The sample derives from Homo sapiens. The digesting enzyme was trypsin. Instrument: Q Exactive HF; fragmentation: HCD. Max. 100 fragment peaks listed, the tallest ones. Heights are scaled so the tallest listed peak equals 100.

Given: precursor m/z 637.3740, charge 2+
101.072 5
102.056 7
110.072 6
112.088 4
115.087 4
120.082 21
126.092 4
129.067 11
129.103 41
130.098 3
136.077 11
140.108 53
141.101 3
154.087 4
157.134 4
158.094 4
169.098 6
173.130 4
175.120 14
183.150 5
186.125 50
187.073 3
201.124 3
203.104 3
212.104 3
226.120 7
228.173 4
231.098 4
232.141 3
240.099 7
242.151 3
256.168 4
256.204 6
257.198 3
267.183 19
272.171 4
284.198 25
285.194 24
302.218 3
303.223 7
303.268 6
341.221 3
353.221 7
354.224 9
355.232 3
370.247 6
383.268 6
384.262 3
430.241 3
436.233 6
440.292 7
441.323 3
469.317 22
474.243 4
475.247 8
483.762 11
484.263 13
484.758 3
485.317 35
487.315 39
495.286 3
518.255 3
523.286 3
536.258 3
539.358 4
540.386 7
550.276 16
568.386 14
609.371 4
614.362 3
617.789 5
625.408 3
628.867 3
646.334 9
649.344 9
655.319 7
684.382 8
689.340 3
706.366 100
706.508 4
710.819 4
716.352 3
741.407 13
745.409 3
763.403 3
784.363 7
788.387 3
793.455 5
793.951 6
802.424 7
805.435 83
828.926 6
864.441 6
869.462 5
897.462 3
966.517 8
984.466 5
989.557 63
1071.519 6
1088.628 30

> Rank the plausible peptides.
GKVK(+56.03)VGVNGFGR
How sure: very likely

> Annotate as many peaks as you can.
175.120 -> y1; 232.141 -> y2; 436.233 -> y4; 550.276 -> y5; 649.344 -> y6; 706.366 -> y7; 805.435 -> y8; 989.557 -> y9; 495.286 -> y9^2; 1088.628 -> y10; 186.125 -> b2; 285.194 -> b3; 469.317 -> b4; 568.386 -> b5; 625.408 -> b6; 158.094 -> y1-NH3; 689.340 -> y7-NH3; 169.098 -> b2-NH3; 267.183 -> b3-H2O; 354.224 -> b7-NH3^2; 257.198 -> a3; 441.323 -> a4; 540.386 -> a5; 628.867 -> parent-NH3^2; 228.173 -> internal-KV; 256.168 -> internal-VGV; 256.204 -> internal-VK(+56.03)-CO; 284.198 -> internal-VK(+56.03); 341.221 -> internal-K(+56.03)VG; 383.268 -> internal-VK(+56.03)V; 440.292 -> internal-VK(+56.03)VG; 112.088 -> imm R-NH3; 120.082 -> imm F

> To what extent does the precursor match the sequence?
The error is +2.5 ppm relative to the theoretical m/z of 637.3724.

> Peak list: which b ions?
b2, b3, b4, b5 and b6.